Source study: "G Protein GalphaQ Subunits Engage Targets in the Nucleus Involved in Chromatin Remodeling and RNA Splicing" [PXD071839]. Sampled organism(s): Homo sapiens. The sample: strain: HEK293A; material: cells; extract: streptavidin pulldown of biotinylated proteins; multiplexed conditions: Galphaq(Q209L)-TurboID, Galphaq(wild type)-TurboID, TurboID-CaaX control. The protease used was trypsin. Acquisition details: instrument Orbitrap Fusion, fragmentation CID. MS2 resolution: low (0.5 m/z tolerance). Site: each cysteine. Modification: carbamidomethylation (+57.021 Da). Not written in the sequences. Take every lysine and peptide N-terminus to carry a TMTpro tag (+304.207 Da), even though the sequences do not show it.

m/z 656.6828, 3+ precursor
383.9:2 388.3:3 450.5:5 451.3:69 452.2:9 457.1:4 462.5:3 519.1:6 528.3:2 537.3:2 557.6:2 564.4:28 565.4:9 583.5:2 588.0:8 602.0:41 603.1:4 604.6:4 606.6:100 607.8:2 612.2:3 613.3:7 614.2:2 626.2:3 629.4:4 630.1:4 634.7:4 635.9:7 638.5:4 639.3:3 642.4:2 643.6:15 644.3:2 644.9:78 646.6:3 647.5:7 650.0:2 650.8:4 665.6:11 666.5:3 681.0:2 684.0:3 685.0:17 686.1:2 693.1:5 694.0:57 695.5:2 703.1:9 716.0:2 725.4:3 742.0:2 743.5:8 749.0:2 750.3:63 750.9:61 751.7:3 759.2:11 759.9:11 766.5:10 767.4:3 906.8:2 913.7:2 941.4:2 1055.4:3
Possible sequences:
* DYCPTNFTTLK - confident, 99%
Modified residues: only the fixed ones
Molecular formula: C76[13C]14H140N16[15N]4O26S
Calculated mass: 1967.0319 Da
Precursor mass error: -2.7 ppm
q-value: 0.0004
Protein: SH3 domain-binding protein 4 (SH3BP4, Q9P0V3)
Position in protein: 65-75
Species: Homo sapiens
Neutral mass: 1967.027 Da
Ions assigned:
383.9 2 unassigned
388.3 3 unassigned
450.5 5 unassigned
451.3 69 y1
452.2 9 y1 iso1
457.1 4 unassigned
462.5 3 unassigned
519.1 6 unassigned
528.3 2 unassigned
537.3 2 unassigned
557.6 2 unassigned
564.4 28 y2
565.4 9 y2 iso1
583.5 2 unassigned
588.0 8 unassigned
602.0 41 b7++
603.1 4 unassigned
604.6 4 unassigned
606.6 100 unassigned
607.8 2 unassigned
612.2 3 unassigned
613.3 7 unassigned
614.2 2 unassigned
626.2 3 unassigned
629.4 4 unassigned
630.1 4 unassigned
634.7 4 unassigned
635.9 7 unassigned
638.5 4 unassigned
639.3 3 unassigned
642.4 2 unassigned
643.6 15 b8-H2O++
644.3 2 unassigned
644.9 78 unassigned
646.6 3 unassigned
647.5 7 y3-H2O
650.0 2 unassigned
650.8 4 unassigned
665.6 11 y3
666.5 3 y3 iso1
681.0 2 unassigned
684.0 3 unassigned
685.0 17 unassigned
686.1 2 unassigned
693.1 5 unassigned
694.0 57 unassigned
695.5 2 unassigned
703.1 9 b9++
716.0 2 unassigned
725.4 3 b3-H2O
742.0 2 unassigned
743.5 8 b3
749.0 2 unassigned
750.3 63 b10-H2O++
750.9 61 unassigned
751.7 3 unassigned
759.2 11 b10++
759.9 11 unassigned
766.5 10 y4
767.4 3 y4 iso1
906.8 2 unassigned
913.7 2 unassigned
941.4 2 b5
1055.4 3 b6